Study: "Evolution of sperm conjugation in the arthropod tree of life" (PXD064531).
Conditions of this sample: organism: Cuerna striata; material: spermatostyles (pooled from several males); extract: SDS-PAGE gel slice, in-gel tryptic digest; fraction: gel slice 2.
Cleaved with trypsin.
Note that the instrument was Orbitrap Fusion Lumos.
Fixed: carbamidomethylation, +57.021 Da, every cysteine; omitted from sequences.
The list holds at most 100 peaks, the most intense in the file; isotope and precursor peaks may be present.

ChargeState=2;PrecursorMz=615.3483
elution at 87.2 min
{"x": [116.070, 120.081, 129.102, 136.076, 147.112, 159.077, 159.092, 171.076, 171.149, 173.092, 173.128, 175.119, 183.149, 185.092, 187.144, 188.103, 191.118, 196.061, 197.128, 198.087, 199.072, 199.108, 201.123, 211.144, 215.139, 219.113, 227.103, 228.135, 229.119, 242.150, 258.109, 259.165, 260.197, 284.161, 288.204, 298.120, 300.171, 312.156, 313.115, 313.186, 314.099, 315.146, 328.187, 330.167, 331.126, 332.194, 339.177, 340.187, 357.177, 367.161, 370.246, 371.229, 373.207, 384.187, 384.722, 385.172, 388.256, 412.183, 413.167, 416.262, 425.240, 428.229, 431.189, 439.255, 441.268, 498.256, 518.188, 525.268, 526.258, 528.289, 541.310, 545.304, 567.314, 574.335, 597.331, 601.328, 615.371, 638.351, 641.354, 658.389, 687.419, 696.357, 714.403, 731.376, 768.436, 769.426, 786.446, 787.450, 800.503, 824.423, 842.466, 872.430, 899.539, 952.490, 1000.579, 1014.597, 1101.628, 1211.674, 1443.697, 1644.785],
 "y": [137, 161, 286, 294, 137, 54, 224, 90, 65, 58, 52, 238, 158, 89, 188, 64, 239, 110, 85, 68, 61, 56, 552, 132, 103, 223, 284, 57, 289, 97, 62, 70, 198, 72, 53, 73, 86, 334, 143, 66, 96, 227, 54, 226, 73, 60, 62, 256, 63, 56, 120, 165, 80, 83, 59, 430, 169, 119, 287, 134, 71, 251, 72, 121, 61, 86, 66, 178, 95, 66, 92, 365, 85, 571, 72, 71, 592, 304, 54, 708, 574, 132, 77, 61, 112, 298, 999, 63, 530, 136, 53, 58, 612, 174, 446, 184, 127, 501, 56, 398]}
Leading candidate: QSDVLLWQLK
Reliability: 0.99
Modified residues: none | Elemental formula: C57H92N14O16 | Theoretical neutral mass: 1228.6816 Da | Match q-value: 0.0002 | Measured neutral mass: 1228.682 Da | Order taken from the database: none
Fragment ions:
* 147.11 = y1
* 260.20 = y2
* 388.26 = y3
* 574.34 = y4
* 687.42 = y5
* 800.50 = y6
* 1014.60 = y8
* 1101.63 = y9
* 331.13 = b3
* 129.10 = y1-H2O
* 370.25 = y3-H2O
* 371.23 = y3-NH3
* 198.09 = b2-H2O
* 199.07 = b2-NH3
* 313.12 = b3-H2O
* 314.10 = b3-NH3
* 412.18 = b4-H2O
* 413.17 = b4-NH3
* 525.27 = b5-H2O
* 638.35 = b6-H2O
* 824.42 = b7-H2O
* 952.49 = b8-H2O
* 188.10 = a2
* 328.19 = internal DVL
* 428.23 = internal LWQ
* 441.27 = internal DVLL
* 541.31 = internal LLWQ
* 159.09 = immonium W
Probably mixed in: DLTLQIEQLR, charge 2, m/z 614.85; its peaks: y1 175.12, b2 229.12, y2 288.20, b3 330.17, y3 416.26, y4 545.30, y5 658.39, y6 786.45, y8 1000.58